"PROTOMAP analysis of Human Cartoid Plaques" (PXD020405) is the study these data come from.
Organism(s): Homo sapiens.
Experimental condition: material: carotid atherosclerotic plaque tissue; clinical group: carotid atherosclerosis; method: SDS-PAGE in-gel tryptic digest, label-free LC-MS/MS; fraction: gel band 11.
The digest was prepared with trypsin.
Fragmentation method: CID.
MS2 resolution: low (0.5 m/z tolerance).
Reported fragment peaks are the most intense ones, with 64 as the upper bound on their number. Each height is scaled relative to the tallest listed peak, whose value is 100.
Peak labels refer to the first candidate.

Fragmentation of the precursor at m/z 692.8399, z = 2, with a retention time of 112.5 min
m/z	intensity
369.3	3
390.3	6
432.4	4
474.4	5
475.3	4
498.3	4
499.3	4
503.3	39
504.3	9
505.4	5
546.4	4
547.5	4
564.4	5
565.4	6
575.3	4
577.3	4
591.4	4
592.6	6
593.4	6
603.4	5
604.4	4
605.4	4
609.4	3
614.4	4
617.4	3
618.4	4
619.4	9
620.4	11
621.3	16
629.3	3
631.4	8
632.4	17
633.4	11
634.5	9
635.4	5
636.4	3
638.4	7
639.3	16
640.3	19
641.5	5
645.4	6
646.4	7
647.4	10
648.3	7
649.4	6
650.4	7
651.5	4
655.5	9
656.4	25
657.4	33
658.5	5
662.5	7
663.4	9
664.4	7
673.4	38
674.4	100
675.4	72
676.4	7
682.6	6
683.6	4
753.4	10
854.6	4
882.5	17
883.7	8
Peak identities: [(640.3, "y5"), (753.4, "y6"), (390.3, "b3"), (632.4, "b5"), (620.4, "y10-H2O²⁺"), (614.4, "b5-H2O"), (503.3, "y4 or b4"), (882.5, "b7 or y7"), (641.5, "y5+i")]
Top candidate: (+27.99)-VFDLELHPAC(+57.02)R
Estimated confidence: 0.85
Mods: formylation on the N-terminus and carbamidomethylation on C10 | Calculated monoisotopic mass: 1383.6605 Da | Precursor error: +3.4 ppm | Matched intensity: 18% | Bond coverage: 3 of 10 | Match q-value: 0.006 | Source protein: Procollagen C-endopeptidase enhancer 1 (PCOLCE, Q15113) | Residues: 81-91 | Protein's organism: Homo sapiens | Precursor neutral mass: 1383.665 Da | Residues whose order the peaks leave open: V1-D3, L4-E5, H7-R11